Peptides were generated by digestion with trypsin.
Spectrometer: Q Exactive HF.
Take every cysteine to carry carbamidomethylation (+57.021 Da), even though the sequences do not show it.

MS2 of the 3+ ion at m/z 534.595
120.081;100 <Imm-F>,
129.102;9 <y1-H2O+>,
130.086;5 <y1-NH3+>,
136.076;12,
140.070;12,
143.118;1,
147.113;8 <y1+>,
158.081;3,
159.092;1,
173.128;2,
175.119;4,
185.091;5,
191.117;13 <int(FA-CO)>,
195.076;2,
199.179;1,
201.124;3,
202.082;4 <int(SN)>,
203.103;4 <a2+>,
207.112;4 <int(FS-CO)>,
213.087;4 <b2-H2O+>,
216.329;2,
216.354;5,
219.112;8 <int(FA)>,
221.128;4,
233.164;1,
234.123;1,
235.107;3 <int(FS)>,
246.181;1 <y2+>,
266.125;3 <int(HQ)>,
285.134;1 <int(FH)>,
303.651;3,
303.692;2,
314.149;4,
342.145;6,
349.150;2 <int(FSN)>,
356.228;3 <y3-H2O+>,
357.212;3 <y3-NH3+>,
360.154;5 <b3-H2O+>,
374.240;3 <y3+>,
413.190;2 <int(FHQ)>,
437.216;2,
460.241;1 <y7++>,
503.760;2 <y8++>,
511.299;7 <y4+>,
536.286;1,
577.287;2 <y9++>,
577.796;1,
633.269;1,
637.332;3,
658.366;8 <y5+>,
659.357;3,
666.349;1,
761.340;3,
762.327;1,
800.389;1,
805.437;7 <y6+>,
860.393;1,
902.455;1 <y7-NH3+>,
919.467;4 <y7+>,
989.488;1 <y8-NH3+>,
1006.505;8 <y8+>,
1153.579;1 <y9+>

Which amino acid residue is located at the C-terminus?
Residue: lysine (K).

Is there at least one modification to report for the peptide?
The answer is no.

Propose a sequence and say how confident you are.
ETFAFSNFFHQVK
Probability: 0.99

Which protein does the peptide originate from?
LTA synthase family protein (IGS65_004215, A0AAX1K4M8), residues 294 to 306.